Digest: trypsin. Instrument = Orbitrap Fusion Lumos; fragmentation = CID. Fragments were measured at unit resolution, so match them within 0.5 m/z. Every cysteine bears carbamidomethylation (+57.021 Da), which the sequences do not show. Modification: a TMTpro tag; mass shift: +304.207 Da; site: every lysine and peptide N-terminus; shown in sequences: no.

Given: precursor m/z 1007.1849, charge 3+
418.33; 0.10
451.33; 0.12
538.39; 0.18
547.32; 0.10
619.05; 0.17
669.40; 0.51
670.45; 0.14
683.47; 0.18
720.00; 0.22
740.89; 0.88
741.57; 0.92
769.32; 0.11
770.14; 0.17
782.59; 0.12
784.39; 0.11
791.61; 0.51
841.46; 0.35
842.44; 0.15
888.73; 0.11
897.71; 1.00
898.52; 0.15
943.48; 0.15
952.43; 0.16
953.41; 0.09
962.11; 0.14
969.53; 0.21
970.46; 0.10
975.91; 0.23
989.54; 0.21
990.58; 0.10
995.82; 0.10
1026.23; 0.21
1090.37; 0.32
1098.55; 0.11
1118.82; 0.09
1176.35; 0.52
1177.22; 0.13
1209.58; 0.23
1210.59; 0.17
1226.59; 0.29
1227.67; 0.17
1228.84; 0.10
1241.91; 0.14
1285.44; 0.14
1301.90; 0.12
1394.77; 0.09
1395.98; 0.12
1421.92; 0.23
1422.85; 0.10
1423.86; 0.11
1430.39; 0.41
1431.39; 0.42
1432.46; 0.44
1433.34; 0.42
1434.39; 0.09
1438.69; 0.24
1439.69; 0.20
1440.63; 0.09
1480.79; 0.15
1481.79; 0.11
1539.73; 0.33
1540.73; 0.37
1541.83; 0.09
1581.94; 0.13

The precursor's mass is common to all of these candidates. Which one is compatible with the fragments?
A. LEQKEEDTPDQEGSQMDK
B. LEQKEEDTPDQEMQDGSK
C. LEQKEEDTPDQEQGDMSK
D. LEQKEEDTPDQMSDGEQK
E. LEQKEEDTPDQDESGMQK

Candidate C, LEQKEEDTPDQEQGDMSK.

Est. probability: 0.99
Peak annotations: 451.33: y(1); 538.39: y(2); 669.40: y(3); 784.39: y(4); 841.46: y(5); 969.53: y(6); 1098.55: y(7); 1226.59: y(8); 1438.69: y(10); 720.00: y(10)^2; 1539.73: y(11); 1301.90: y(17)^2; 418.33: b(1); 547.32: b(2); 619.05: b(5)^2; 683.47: b(6)^2; 1480.79: b(7); 740.89: b(7)^2; 1581.94: b(8); 791.61: b(8)^2; 897.71: b(10)^2; 1026.23: b(12)^2; 1090.37: b(13)^2; 1118.82: b(14)^2; 1176.35: b(15)^2; 1241.91: b(16)^2; 1285.44: b(17)^2; 1209.58: y(8)-17; 782.59: y(15)^3 or b(8)-18^2; 952.43: y(6)-17 or b(11)-18^2; 670.45: y(3) isotope; 842.44: y(5) isotope; 970.46: y(6) isotope; 1210.59: y(8)-17 isotope; 1227.67: y(8) isotope; 1439.69: y(10) isotope; 1481.79: b(7) isotope; 1540.73: y(11) isotope